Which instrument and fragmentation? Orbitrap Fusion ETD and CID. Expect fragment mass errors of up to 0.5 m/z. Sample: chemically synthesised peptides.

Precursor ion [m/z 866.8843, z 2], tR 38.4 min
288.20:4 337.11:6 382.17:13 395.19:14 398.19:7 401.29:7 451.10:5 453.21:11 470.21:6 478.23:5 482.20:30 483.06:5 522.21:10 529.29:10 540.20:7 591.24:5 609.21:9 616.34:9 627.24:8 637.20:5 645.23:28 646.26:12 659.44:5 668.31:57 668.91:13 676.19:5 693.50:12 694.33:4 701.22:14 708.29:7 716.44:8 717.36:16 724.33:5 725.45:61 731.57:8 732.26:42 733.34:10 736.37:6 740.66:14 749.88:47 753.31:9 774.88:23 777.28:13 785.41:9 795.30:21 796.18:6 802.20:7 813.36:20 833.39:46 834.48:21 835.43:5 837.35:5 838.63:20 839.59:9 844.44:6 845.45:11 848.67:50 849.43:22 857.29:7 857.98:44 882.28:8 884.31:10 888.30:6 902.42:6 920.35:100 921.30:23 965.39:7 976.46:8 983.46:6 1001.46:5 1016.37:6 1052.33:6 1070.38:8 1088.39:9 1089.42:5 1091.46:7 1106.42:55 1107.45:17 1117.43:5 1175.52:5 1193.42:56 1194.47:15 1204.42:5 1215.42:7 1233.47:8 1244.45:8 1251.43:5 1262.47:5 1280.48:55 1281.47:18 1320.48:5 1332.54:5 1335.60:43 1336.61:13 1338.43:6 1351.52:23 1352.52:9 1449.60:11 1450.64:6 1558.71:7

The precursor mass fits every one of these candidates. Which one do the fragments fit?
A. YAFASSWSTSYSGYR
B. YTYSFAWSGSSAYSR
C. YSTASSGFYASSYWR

Which one? A, YAFASSWSTSYSGYR.

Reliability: very strong, 99%
Peak labels: b3 at 382.17, y3 at 395.19, b4 at 453.21, y4 at 482.20, y4 isotope at 483.06, b5-H2O at 522.21, b5 at 540.20, b6-H2O at 609.21, y5 at 645.23, y5 isotope at 646.26, y12(2+) at 676.19, y6 at 732.26, y6 isotope at 733.34, y13(2+) at 749.88, y14(2+) at 785.41, b7-H2O at 795.30, b7-H2O isotope at 796.18, b7 at 813.36, y7 at 833.39, y7 isotope at 834.48, precursor-H2O(2+) at 857.98, b8-H2O at 882.28, y8-H2O at 902.42, y8 at 920.35, y8 isotope at 921.30, b9-H2O at 983.46, b9 at 1001.46, b10-H2O at 1070.38, b10 at 1088.39, y9 at 1106.42, y9 isotope at 1107.45, y10-H2O at 1175.52, y10 at 1193.42, y10 isotope at 1194.47, b11-H2O at 1233.47, b11 at 1251.43, y11-H2O at 1262.47, y11 at 1280.48, y11 isotope at 1281.47, b12-H2O at 1320.48, b12 at 1338.43, y12 at 1351.52, y12 isotope at 1352.52, b14 at 1558.71